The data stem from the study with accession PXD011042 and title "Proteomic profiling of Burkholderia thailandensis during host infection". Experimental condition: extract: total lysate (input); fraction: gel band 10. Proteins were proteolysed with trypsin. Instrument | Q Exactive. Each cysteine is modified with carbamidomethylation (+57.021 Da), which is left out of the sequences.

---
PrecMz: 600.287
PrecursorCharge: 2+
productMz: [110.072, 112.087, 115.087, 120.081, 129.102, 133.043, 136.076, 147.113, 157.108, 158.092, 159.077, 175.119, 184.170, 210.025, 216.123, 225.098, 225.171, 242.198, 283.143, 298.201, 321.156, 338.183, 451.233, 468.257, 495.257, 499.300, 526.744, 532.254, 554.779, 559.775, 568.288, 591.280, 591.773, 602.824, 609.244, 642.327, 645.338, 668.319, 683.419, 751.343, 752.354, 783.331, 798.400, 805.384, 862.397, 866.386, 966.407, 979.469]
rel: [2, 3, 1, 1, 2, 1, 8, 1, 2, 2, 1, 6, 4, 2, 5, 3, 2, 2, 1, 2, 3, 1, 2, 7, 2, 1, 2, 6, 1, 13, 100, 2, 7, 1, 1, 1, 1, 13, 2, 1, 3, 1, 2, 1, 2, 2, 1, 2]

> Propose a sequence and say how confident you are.
RLM[+15.9949]DLGCYR [near certain]

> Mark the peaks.
568.288  prec-CH4SO²⁺
668.319  y(5)
136.076  Y immonium
468.257  b(4)-CH4SO
591.773  prec-NH3²⁺
175.119  y(1)
532.254  b(4)
112.087  R-NH3 immonium
321.156  y(2)-NH3
591.280  prec-H2O²⁺
979.469  y(8)-CH4SO
158.092  y(1)-NH3
862.397  b(7)
157.108  y(1)-H2O
866.386  y(7)-CH4SO
242.198  a(2)
133.043  C(cam) immonium
645.338  b(5)
338.183  y(2)

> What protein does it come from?
Small ribosomal subunit protein uS13 (rpsM, Q2SU50, Burkholderia thailandensis), residues 79 to 87.

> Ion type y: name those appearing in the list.
y1, y2 and y5.

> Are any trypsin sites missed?
The chain stayed uncut after R1, which makes 1.

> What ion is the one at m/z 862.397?
m/z 862.397 = b(7); the first 7 residues (RLMDLGC), charge 1+.